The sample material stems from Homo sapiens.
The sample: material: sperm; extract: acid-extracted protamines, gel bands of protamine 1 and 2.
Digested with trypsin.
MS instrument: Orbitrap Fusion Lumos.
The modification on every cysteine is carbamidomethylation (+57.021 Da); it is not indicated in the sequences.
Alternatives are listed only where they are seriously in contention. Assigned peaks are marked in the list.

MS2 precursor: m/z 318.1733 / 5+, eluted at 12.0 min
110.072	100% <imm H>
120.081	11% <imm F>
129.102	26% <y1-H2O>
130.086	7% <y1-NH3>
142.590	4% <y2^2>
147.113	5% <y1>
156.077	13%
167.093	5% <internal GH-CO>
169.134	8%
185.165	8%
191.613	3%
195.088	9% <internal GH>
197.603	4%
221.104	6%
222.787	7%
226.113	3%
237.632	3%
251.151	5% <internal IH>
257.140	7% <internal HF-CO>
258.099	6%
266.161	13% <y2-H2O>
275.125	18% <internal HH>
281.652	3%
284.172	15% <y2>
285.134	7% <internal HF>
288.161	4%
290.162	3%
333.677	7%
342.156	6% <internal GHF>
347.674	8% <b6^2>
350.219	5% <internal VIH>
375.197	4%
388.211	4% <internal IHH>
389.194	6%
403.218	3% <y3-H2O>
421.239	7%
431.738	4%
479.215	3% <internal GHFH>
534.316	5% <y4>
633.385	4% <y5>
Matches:
  SKGHFHM(+15.99)IVIHHK [0.99]
Modified residues: oxidation on M7; Backbone bonds with an ion: 5 of 12; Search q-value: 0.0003; Protein: Semenogelin-2 (SEMG2, Q02383); Neutral mass: 1585.830 Da